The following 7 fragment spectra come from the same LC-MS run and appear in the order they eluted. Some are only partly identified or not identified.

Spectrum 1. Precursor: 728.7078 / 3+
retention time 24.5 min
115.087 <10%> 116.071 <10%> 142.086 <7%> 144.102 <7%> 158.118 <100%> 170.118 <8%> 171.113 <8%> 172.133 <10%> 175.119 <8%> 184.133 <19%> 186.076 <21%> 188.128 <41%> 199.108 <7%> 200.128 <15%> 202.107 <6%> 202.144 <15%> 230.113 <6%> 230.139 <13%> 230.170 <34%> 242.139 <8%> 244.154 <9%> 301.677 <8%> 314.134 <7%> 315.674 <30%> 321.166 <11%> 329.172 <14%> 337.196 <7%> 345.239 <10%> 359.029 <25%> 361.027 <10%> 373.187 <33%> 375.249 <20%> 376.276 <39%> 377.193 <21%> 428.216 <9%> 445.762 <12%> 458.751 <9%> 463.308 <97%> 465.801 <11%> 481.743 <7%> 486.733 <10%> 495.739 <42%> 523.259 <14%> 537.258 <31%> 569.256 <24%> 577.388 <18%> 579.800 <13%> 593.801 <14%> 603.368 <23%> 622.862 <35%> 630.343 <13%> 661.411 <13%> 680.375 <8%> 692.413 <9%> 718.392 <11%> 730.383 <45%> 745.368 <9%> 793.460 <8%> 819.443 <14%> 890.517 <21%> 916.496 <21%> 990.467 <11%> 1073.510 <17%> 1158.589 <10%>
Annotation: none
Candidate: no confident match

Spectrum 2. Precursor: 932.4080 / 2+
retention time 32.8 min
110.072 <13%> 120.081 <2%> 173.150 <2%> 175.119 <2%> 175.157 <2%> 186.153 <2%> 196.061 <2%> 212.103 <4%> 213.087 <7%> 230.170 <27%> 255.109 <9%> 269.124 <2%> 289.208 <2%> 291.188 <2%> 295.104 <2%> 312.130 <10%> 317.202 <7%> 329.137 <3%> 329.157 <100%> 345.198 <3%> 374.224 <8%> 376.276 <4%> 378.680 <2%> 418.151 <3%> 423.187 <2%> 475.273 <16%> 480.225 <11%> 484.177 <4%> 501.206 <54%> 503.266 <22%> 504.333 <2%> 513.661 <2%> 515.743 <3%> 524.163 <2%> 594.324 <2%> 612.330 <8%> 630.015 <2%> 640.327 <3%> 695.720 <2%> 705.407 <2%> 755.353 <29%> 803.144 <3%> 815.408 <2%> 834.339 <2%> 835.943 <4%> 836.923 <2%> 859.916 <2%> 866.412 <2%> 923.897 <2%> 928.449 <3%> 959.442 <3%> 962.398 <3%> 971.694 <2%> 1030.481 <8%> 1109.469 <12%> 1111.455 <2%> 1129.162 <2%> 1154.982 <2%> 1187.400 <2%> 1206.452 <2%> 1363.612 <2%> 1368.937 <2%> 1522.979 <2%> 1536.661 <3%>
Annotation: 329.157 [y3+] | 501.206 [y5+] | 755.353 [b5+] | 230.170 [tag ion] | 503.266 [b3+] | 475.273 [a3+] | 110.072 [Imm-H] | 1109.469 [y11+] | 312.130 [y3-NH3+] | 255.109 [y2-NH3+] | 612.330 [a4+] | 1030.481 [b8+] | 374.224 [b2+] | 317.202 [b1+] | 484.177 [y5-NH3+] | 515.743 [b8++] | 640.327 [b4+] | 959.442 [b7+] | 962.398 [y10+] | 1363.612 [b11+] | 834.339 [y8+] | 175.119 [y1+] | 923.897 [precursor-NH3++] | 289.208 [a1+] | 120.081 [Imm-F]
Candidate: (tmt)-SGEHDFGAAFDGDGD(-h2o)R
Confidence: fairly high

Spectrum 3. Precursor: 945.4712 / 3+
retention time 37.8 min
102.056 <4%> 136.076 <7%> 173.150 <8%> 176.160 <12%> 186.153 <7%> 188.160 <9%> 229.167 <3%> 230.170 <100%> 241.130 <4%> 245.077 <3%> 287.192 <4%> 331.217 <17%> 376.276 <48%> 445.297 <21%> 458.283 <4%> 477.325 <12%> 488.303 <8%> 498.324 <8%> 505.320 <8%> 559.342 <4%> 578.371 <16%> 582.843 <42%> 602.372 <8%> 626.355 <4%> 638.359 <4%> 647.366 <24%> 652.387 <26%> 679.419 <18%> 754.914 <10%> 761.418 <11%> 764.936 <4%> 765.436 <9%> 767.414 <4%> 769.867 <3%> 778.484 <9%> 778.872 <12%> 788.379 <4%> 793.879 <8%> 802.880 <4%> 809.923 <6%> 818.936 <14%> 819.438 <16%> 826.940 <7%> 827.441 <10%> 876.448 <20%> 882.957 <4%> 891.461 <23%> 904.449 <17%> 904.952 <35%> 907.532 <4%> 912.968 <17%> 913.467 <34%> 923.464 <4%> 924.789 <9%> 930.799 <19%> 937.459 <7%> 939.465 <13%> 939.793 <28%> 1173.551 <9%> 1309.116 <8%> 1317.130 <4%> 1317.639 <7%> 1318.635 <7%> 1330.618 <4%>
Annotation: 230.170 [tag ion] | 376.276 [y1+] | 582.843 [y8++] | 939.793 [precursor-NH3+++ isotope] | 647.366 [y9++] | 876.448 [y13++] | 679.419 [y4+] | 331.217 [b1+] | 819.438 [y12++ isotope] | 578.371 [y3+] | 818.936 [y12++] | 939.465 [precursor-NH3+++] | 477.325 [y2+] | 778.484 [y5+] | 136.076 [Imm-Y] | 809.923 [y12-H2O++] | 102.056 [Imm-E] | 907.532 [y6+] | 638.359 [y9-H2O++]
Candidate: (tmt)-TRAMN(deam)YDDEVDETREVTTTK(tmt) as its M+1 isotope
Confidence: medium
Alternatives: (tmt)-TRAMNYDDEVDETREVTTTK(tmt) as its M+2 isotope [very low]
The 1 Da shift has two readings: isotope or deamidation.

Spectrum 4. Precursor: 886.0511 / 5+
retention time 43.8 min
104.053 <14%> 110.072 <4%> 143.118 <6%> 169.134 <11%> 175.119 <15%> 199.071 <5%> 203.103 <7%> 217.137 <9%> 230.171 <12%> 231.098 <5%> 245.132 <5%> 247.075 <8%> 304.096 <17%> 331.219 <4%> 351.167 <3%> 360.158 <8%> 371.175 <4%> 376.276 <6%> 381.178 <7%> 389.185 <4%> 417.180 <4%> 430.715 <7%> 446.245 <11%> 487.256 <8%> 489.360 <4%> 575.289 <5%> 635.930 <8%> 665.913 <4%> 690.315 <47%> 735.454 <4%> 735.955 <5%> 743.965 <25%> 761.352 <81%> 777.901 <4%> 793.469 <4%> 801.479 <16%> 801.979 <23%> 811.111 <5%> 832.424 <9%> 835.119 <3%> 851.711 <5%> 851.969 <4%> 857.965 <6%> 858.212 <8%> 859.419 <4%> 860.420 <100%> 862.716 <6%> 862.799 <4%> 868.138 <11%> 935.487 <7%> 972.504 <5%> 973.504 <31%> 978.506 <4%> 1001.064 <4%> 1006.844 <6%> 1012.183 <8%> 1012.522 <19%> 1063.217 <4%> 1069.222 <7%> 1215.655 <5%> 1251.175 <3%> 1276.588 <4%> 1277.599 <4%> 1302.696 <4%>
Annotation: 860.420 [b6+] | 761.352 [b5+] | 690.315 [b4+] | 973.504 [b7+] | 743.965 [y8++] | 801.979 [y9++ isotope] | 1012.522 [y23+++ isotope] | 304.096 [internal MDG] | 801.479 [y9++] | 175.119 [y1+] | 104.053 [Imm-M] | 230.171 [tag ion] | 868.138 [y19+++] | 446.245 [b2+] | 832.424 [a6+] | 217.137 [internal LM-CO] | 247.075 [internal MD] | 360.158 [internal LMD] | 1012.183 [y23+++] | 635.930 [y6++] | 935.487 [y21+++] | 203.103 [internal TE-CO] | 231.098 [internal TE] | 575.289 [b3+] | 735.955 [y8-NH3++ isotope] | 245.132 [internal LM] | 1215.655 [y17++] | 735.454 [y8-NH3++] | 978.506 [y22+++] | 1277.599 [b10+ isotope] | 417.180 [internal LMDG] | 1276.588 [b10+] | 1001.064 [y13++] | 331.219 [b1+] | 1251.175 [y18++]
Candidate: (tmt)-TDEDAVLMDGLTESDTASVNENGLDDSEK(tmt)K(tmt)PQRR as its M+3 isotope
Confidence: high

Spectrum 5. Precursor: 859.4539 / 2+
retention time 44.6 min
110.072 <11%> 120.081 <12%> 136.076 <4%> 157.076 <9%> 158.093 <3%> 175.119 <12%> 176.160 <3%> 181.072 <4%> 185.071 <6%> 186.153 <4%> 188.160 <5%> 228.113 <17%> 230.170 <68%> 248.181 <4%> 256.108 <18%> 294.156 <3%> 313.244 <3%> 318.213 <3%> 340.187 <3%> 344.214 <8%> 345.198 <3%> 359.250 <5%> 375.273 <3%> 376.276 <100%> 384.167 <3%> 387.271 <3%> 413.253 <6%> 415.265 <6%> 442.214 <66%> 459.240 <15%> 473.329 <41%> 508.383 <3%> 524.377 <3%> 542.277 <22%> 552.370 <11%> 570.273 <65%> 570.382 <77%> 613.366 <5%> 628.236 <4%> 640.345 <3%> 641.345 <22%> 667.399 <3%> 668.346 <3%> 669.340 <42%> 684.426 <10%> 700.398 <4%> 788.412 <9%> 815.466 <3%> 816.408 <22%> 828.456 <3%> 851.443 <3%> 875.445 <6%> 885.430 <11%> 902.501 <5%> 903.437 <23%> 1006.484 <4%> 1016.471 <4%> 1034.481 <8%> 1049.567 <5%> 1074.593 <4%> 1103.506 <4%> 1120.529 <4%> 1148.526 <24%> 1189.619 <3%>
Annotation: 376.276 [y1+] | 570.382 [y3+] | 230.170 [tag ion] | 442.214 [b2+] | 570.273 [b3+] | 669.340 [b4+] | 473.329 [y2+] | 1148.526 [b8+] | 903.437 [b6+] | 816.408 [b5+] | 542.277 [a3+] | 641.345 [a4+] | 120.081 [Imm-F] | 552.370 [y3-H2O+] | 885.430 [b6-H2O+] | 684.426 [y4+] | 788.412 [a5+] | 1034.481 [b7+] | 875.445 [a6+] | 1049.567 [y7+] | 359.250 [y1-NH3+] | 902.501 [y6+] | 1016.471 [b7-H2O+] | 1120.529 [a8+] | 1006.484 [a7+] | 815.466 [y5+] | 667.399 [y4-NH3+] | 345.198 [b1+]
Candidate: (tmt)-DD(-h2o)QVFSMNPPK(tmt)
Confidence: fairly high

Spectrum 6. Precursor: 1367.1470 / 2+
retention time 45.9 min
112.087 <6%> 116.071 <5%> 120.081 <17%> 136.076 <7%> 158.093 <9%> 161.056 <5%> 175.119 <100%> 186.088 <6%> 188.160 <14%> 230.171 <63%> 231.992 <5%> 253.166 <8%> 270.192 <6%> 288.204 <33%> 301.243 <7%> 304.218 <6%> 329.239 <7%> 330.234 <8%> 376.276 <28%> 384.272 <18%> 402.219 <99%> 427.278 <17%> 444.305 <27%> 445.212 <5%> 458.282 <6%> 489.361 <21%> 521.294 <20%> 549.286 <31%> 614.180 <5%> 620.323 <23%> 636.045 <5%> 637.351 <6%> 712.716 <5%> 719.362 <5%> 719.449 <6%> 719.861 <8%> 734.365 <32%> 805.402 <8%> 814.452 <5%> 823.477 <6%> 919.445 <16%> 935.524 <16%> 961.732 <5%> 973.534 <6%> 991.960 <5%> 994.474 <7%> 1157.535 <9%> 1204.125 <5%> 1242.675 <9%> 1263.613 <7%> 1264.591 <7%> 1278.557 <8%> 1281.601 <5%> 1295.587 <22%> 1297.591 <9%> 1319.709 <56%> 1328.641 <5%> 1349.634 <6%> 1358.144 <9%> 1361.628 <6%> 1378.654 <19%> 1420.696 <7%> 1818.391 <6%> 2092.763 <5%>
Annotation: 175.119 [y1+] | 402.219 [b2+] | 230.171 [tag ion] | 734.365 [b5+] | 549.286 [b3+] | 444.305 [y3+] | 620.323 [b4+] | 1295.587 [b10+] | 521.294 [a3+] | 120.081 [Imm-F] | 427.278 [y3-NH3+] | 919.445 [b7+] | 158.093 [y1-NH3+] | 1358.144 [precursor-NH3++] | 1157.535 [y20-NH3++] | 1278.557 [b10-NH3+] | 719.861 [y12++ isotope] | 805.402 [b6+] | 136.076 [Imm-Y] | 1420.696 [y12-NH3+] | 112.087 [Imm-R-NH3] | 186.088 [internal AN] | 270.192 [internal LR] | 719.362 [y12++]
Candidate: (tmt)-GDFANANNFDNTYGQVSEDLRR as its M+1 isotope
Confidence: fairly high

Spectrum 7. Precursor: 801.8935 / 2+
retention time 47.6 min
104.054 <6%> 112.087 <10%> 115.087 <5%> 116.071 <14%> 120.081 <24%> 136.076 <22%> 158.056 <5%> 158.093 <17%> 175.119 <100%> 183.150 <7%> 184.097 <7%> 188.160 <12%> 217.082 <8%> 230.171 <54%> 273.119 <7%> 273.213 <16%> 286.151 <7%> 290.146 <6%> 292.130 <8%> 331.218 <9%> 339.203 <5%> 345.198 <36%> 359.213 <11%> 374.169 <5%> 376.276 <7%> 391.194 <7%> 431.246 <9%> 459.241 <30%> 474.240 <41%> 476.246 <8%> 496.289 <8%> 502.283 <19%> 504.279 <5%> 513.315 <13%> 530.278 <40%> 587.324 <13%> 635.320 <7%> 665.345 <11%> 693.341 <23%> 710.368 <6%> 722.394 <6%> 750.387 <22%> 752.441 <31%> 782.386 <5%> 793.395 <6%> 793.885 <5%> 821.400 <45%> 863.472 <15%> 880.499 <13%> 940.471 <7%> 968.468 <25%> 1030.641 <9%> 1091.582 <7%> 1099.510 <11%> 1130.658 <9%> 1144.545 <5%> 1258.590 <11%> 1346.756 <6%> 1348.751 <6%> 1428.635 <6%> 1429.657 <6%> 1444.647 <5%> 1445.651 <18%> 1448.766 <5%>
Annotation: 175.119 [y1+] | 230.171 [tag ion] | 821.400 [b5+] | 530.278 [b3+] | 345.198 [b1+] | 459.241 [b2+] | 968.468 [b6+] | 120.081 [Imm-F] | 693.341 [b4+] | 136.076 [Imm-Y] | 502.283 [a3+] | 158.093 [y1-NH3+] | 1099.510 [b7+] | 1258.590 [y10+] | 665.345 [a4+] | 112.087 [Imm-R-NH3] | 431.246 [a2+] | 217.082 [internal TD] | 292.130 [internal YQ] | 273.119 [y2-NH3+] | 940.471 [a6+] | 391.194 [y3+] | 635.320 [y5+] | 104.054 [Imm-M] | 290.146 [y2+] | 504.279 [y4+] | 782.386 [y6+] | 374.169 [y3-NH3+] | 1144.545 [y9+]
Candidate: (tmt)-DNAYQFMLTDR
Confidence: high

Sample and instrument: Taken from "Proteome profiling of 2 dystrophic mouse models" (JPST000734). Organism: Mus musculus. Sample details: strain: C57BL/6 background; material: tibialis anterior muscle; health: mixed: healthy and Duchenne muscular dystrophy models; multiplexed genotypes: wild type, mdx, mdx52 (3 mice each); fraction: IEF fraction 21. Proteins were subjected to digestion with trypsin. Instrument used: Q Exactive. Fragmentation used: HCD.